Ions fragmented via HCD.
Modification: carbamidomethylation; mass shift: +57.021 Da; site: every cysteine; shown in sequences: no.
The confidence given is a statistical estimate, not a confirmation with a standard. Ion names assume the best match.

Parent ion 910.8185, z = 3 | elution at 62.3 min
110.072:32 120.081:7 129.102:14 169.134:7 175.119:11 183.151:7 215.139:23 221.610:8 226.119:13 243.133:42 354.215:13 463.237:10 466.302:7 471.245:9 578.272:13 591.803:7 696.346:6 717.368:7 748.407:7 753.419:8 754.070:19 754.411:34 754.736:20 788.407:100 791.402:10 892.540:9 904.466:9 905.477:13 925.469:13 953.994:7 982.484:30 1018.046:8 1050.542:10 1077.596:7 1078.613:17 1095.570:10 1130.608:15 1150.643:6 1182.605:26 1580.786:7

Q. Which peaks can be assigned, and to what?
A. {"y1 +R": 175.119, "y6": 578.272, "y8 +PI": 788.407, "y9 +H": 925.469, "y9++": 463.237, "y10 +G": 982.484, "y11 +L": 1095.570, "y12 +S": 1182.605, "y12++": 591.803, "y17": 1580.786, "y19++ +NI": 904.466, "y20++ +V": 953.994, "y21++ +K": 1018.046, "y23++ +PQ": 1130.608, "b2 +LE": 243.133, "b4 +ID": 471.245, "b6 +PQ": 696.346, "b10": 1150.643, "a2": 215.139, "int PQ": 226.119, "int PQK": 354.215, "Imm-H": 110.072}

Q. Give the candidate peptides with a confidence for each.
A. LEIDPQKVNINGGAVSLGHPIGMSGAR [almost certain, 99%]

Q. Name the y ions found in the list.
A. y1, y6, y8, y9, y10, y11, y12, y17, y19, y20, y21 and y23.

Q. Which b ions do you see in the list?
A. b2, b4, b6 and b10.

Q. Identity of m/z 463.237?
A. Peak at m/z 463.237, assigned y9++: the last 9 residues (HPIGMSGAR), charge 2+.

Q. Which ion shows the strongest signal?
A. Ion y8 is the peak at m/z 788.407: the last 8 residues (PIGMSGAR), charge 1+.